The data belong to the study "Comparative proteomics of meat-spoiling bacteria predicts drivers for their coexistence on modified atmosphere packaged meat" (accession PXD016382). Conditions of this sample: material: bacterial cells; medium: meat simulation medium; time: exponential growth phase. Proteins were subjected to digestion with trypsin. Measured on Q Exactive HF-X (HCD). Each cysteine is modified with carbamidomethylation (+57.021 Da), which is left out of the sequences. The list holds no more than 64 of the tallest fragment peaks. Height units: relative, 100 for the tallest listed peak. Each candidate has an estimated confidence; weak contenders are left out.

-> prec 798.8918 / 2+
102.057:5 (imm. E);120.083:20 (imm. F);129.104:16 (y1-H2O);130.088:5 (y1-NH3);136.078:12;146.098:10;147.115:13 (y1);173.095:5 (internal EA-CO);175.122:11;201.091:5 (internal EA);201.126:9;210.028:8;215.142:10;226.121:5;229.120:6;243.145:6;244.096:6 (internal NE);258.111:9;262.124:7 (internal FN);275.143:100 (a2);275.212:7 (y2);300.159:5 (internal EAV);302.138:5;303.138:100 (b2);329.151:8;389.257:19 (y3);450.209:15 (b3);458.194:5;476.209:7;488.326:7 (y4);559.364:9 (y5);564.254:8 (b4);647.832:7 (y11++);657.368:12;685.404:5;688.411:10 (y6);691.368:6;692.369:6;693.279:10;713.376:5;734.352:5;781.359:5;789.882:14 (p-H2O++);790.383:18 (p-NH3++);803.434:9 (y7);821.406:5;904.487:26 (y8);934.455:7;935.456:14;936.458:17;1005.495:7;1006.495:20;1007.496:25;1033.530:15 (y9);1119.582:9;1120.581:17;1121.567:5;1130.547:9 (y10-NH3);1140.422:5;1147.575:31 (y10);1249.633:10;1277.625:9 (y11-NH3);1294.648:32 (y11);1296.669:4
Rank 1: [+26.0157]-EFFNETDEAVNKK (90%)
Theoretical neutral mass: 1595.7468 Da; Mass error: +14.0 ppm; Share of listed intensity explained: 63%; Bond coverage: 11 of 12; From protein: Triosephosphate isomerase (tpiA, A0A1D2K0X9); Species: Brochothrix thermosphacta; Measured neutral mass: 1595.769 Da; Order not fixed by the main ion series: E1-F2